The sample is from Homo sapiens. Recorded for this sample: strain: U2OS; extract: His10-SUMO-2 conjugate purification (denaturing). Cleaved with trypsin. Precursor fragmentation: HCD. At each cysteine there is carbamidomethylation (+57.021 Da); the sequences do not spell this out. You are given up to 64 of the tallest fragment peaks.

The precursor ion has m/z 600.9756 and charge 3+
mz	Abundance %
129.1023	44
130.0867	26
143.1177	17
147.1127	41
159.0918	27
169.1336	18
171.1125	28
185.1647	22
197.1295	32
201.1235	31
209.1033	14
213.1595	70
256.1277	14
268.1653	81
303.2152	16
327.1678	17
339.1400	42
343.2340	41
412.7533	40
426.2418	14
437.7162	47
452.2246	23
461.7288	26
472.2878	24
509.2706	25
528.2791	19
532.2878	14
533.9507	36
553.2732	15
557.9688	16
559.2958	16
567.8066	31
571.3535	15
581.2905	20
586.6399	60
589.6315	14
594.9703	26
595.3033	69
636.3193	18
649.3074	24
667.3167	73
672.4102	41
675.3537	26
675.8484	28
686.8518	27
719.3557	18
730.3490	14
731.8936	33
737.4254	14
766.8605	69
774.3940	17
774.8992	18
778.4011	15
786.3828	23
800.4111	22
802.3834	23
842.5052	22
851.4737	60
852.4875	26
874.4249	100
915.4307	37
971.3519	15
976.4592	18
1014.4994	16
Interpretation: (carb)-SAHLTNPWNEHKPVK
Posterior probability: 99%
Alternative assignments: none found
Chemical formula: C80H121N25O23
Error: -1.0 ppm
Protein's organism: Homo sapiens
Neutral mass: 1799.905 Da
Order not fixed by the main ion series: S1-A2, P7-W8, E10-K12, P13-V14
Peaks accounted for: y1 at 147.1127 | y3 at 343.2340 | y6 at 737.4254 | y7 at 851.4737 | y7++ at 426.2418 | y9++ at 567.8066 | y11++ at 675.3537 | y12++ at 731.8936 | y13+++ at 533.9507 | b3 at 339.1400 | b4 at 452.2246 | b5 at 553.2732 | b6 at 667.3167 | y1-H2O at 129.1023 | y1-NH3 at 130.0867 | y9-NH3++ at 559.2958 | b6-H2O at 649.3074 | precursor-H2O+++ at 594.9703 | precursor-NH3+++ at 595.3033 | imm(W) at 159.0918